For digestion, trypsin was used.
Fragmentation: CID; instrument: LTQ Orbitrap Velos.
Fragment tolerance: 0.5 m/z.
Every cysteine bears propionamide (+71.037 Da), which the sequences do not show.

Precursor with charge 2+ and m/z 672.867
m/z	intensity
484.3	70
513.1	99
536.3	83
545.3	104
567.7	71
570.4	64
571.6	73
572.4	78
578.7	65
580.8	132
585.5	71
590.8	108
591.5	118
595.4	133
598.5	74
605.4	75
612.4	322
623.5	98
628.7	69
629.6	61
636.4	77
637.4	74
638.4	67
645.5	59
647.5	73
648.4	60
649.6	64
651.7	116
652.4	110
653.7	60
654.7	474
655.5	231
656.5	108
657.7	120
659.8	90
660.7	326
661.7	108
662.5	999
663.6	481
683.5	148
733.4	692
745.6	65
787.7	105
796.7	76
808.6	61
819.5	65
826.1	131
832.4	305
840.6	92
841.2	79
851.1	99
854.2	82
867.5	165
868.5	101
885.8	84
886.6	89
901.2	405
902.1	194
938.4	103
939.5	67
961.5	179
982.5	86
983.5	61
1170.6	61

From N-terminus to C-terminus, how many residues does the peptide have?
Residues: 12.

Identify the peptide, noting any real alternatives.
ALAQEVAPYNIR (confident)

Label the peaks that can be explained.
- b5, 513.1
- y9(2+), 545.3
- y10(2+), 580.8
- b6-17, 595.4
- b6, 612.4
- y5, 662.5
- y5+i, 663.6
- b7, 683.5
- y6, 733.4
- y7, 832.4
- y8, 961.5
- b11, 1170.6

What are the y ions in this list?
y5, y6, y7, y8, y9 and y10.